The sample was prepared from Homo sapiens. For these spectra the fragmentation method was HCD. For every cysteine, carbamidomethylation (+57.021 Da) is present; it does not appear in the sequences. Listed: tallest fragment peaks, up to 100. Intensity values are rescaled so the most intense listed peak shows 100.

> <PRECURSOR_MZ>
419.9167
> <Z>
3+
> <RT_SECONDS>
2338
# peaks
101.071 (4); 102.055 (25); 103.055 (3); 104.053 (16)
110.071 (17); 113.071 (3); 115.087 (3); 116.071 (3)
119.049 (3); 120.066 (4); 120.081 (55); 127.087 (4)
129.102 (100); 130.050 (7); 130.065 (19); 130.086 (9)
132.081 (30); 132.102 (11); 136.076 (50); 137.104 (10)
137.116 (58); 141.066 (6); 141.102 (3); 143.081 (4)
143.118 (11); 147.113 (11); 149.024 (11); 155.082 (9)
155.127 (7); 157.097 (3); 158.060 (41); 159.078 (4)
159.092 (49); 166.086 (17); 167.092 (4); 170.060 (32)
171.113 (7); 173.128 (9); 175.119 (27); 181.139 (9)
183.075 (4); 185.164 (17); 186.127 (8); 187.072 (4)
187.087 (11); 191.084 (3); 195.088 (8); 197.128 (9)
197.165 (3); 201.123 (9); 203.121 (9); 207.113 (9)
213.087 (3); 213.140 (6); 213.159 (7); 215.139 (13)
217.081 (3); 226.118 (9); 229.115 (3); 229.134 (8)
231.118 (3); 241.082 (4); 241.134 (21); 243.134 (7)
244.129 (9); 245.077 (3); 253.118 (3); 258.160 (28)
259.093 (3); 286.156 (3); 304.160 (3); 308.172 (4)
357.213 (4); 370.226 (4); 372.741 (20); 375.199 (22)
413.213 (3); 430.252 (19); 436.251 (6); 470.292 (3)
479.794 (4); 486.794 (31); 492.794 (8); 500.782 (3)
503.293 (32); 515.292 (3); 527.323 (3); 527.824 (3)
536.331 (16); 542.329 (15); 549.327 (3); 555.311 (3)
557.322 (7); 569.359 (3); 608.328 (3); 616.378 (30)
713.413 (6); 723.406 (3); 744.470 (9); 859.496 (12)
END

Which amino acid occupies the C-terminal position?
Residue: arginine (R).

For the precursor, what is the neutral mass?
M = (m/z − 1.00728) × 3 = 1256.728 Da.

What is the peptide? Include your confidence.
WVLDKLKAER
Confidence: high
Not ruled out: none found

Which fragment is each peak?
immonium E 102.06; immonium W 159.09; y1 175.12; a2 258.16; b2 286.16; y2 304.16; internal-LDK 357.21; y6 2+ 372.74; y3 375.20; y7 2+ 430.25; y8 2+ 486.79; y4 503.29; y9-H2O 2+ 527.32; y9-NH3 2+ 527.82; y9 2+ 536.33; y5 616.38; y6 744.47; y7 859.50

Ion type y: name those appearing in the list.
y1, y2, y3, y4, y5, y6, y7, y8 and y9.